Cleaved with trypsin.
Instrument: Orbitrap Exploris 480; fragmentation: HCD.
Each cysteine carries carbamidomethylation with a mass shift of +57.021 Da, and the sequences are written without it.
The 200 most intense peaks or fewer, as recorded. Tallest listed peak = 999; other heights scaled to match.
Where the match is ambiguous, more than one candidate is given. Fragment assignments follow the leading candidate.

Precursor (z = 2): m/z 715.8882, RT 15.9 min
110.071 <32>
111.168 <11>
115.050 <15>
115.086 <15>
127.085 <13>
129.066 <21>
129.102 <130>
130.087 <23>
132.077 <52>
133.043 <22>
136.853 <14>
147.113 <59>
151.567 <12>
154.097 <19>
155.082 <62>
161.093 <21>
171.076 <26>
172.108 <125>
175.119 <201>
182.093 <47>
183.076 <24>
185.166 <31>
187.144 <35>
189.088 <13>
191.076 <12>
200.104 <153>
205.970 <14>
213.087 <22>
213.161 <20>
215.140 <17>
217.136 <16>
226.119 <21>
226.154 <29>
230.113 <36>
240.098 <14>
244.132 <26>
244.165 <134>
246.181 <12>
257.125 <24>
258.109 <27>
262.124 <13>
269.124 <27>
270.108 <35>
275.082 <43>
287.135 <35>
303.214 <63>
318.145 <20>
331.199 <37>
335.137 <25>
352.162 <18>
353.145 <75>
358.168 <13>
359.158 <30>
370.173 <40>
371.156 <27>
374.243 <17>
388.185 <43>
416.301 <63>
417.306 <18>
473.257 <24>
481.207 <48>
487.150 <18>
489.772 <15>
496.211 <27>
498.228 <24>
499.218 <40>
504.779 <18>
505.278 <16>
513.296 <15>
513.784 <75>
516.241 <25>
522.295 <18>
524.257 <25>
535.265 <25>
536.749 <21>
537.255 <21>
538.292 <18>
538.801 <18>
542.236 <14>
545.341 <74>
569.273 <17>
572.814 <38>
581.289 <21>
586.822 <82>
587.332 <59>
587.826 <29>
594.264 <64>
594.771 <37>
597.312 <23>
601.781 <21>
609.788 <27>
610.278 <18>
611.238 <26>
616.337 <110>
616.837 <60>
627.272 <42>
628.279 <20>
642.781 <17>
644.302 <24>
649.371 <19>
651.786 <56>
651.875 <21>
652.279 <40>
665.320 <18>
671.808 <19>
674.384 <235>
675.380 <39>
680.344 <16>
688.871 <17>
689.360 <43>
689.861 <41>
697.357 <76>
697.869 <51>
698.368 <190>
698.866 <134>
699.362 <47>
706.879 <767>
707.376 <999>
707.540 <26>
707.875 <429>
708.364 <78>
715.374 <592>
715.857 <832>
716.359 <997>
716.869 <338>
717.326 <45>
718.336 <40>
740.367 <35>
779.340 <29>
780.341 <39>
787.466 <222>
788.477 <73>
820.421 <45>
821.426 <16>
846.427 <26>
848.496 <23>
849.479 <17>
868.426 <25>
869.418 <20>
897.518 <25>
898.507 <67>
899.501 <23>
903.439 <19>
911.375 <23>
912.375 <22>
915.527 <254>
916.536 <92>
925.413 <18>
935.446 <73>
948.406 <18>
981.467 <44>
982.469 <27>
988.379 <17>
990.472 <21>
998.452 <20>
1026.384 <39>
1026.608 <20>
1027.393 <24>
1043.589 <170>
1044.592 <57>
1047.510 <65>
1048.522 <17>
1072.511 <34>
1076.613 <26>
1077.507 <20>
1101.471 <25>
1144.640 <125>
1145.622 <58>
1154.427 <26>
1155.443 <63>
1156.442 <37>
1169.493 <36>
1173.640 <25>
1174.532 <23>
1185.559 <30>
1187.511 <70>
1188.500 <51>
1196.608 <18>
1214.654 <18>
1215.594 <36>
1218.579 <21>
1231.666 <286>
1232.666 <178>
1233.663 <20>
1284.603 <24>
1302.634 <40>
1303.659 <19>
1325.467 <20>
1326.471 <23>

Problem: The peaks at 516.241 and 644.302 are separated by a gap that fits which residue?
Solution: The gap comes to 128.061. The residue that fits is glutamine (Q), residue mass 128.059.

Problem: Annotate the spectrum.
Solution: 175.119 y1; 303.214 y2; 416.301 y3; 545.341 y4; 674.384 y5; 787.466 y6; 915.527 y7; 1043.589 y8; 522.295 y8++; 1144.640 y9; 572.814 y9++; 1231.666 y10; 616.337 y10++; 200.104 b2; 287.135 b3; 388.185 b4; 516.241 b5; 644.302 b6; 897.518 y7-H2O; 898.507 y7-NH3; 513.296 y8-H2O++; 513.784 y8-NH3++; 182.093 b2-H2O; 183.076 b2-NH3; 269.124 b3-H2O; 270.108 b3-NH3; 370.173 b4-H2O; 371.156 b4-NH3; 498.228 b5-H2O; 499.218 b5-NH3; 627.272 b6-NH3; 740.367 b7-NH3; 868.426 b8-H2O; 998.452 b9-NH3; 172.108 a2; 706.879 parent-H2O++; 707.376 parent-NH3++; 161.093 internal ST-CO; 171.076 internal ST-H2O; 189.088 internal ST; 230.113 internal TQ; 257.125 internal QQ; 417.306 y3 iso1; 616.837 y10++ iso1; 628.279 b6-NH3 iso1; 707.875 parent-NH3++ iso1; 916.536 y7 iso1; 1044.592 y8 iso1; 1232.666 y10 iso1; 1233.663 y10 iso2

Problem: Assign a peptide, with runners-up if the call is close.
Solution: QASTQQIEELKR
Probability correct: 99%
Lower-ranked matches: none in contention

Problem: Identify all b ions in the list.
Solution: b2, b3, b4, b5 and b6.

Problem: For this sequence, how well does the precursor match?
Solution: Computed m/z 715.8835, giving +6.5 ppm error.

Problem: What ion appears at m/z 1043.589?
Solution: The signal at m/z 1043.589 corresponds to y8, namely the last 8 residues (QQIEELKR), charge 1+.

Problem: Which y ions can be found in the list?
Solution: y1, y2, y3, y4, y5, y6, y7, y8, y9 and y10.